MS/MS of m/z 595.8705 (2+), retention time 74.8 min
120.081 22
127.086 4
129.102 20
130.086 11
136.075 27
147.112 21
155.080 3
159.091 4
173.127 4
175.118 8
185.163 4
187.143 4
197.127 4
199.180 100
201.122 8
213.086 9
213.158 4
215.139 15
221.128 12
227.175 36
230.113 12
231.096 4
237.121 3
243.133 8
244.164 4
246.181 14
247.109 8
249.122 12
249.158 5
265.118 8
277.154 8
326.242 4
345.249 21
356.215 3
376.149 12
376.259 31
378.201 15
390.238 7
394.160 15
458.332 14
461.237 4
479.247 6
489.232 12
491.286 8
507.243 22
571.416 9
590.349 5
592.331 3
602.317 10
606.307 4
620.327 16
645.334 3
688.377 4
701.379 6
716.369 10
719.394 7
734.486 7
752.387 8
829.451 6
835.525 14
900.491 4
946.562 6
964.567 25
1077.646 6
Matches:
* LLETYLIVVK, probability 99%
Theoretical neutral mass: 1189.7322 Da
Matched intensity: 71%
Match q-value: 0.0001
Protein match: Small subunit processome component 20 homolog (Utp20, Q5XG71)
Protein positions: 322-331
Organism: Mus musculus
Residues the ladder does not order: none
Peaks accounted for:
m/z 199.180: a2
m/z 227.175: b2
m/z 136.075: Y immonium
m/z 964.567: y8
m/z 507.243: LETY internal
m/z 147.112: y1
m/z 345.249: y3
m/z 129.102: y1-18
m/z 620.327: b5
m/z 394.160: ETY internal
m/z 215.139: LE-28 internal
m/z 378.201: TYL internal
m/z 246.181: y2
m/z 458.332: y4
m/z 835.525: y7
m/z 376.149: ETY-18 internal
m/z 130.086: y1-17
m/z 602.317: b5-18
m/z 571.416: y5
m/z 213.086: ET-18 internal
m/z 243.133: LE internal
m/z 491.286: TYLI internal
m/z 277.154: YL internal
m/z 265.118: TY internal
m/z 247.109: TY-18 internal
m/z 734.486: y6
m/z 390.238: YLI internal
m/z 1077.646: y9
m/z 946.562: y8-18
m/z 249.158: YL-28 internal
m/z 326.242: LIV internal
m/z 231.096: ET internal
m/z 213.158: IV internal
m/z 185.163: IV-28 internal
m/z 592.331: a5
m/z 237.121: TY-28 internal
m/z 356.215: b3

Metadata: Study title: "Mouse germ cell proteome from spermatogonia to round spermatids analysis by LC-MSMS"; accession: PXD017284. This sample is of Mus musculus origin. Sample details: material: male germ cells; fraction: fraction 5. Proteolytic enzyme: trypsin. Instrument: Q Exactive HF; fragmentation: HCD.